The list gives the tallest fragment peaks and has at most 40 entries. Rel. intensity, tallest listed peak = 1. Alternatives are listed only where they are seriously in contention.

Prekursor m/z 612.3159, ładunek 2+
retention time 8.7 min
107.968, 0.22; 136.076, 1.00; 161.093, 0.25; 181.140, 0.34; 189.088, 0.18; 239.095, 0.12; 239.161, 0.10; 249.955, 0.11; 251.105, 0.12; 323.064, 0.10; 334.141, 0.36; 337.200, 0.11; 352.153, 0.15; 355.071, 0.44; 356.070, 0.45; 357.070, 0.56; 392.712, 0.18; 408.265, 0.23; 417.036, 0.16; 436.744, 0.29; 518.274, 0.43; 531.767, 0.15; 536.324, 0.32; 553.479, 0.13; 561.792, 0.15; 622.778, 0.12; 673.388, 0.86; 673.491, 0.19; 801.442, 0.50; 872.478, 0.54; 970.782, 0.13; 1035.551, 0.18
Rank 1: TSYAQHQQVR[+6.0201] (0.99)
Formula: C45[13C]6H80N18O17; Calculated monoisotopic mass: 1222.6150 Da; Error: +1.8 ppm; Intensity explained: 68%; Species: Homo sapiens; Neutral mass: 1222.617 Da
Interpreted peaks: 136.076 (immonium Y); 161.093 (a2); 181.140 (y1); 189.088 (b2); 251.105 (internal SY); 334.141 (b3-H2O); 337.200 (y5(2+)); 352.153 (b3); 392.712 (y6-NH3(2+)); 408.265 (y3); 436.744 (y7(2+)); 518.274 (y8(2+)); 536.324 (y4); 561.792 (y9(2+)); 673.388 (y5); 801.442 (y6); 872.478 (y7); 1035.551 (y8)

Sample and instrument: Sample origin: Homo sapiens. The sample: strain: MKN-74; material: cells; health: stomach cancer; fraction: fraction 7. enzyme=trypsin. These are HCD spectra acquired on Q Exactive.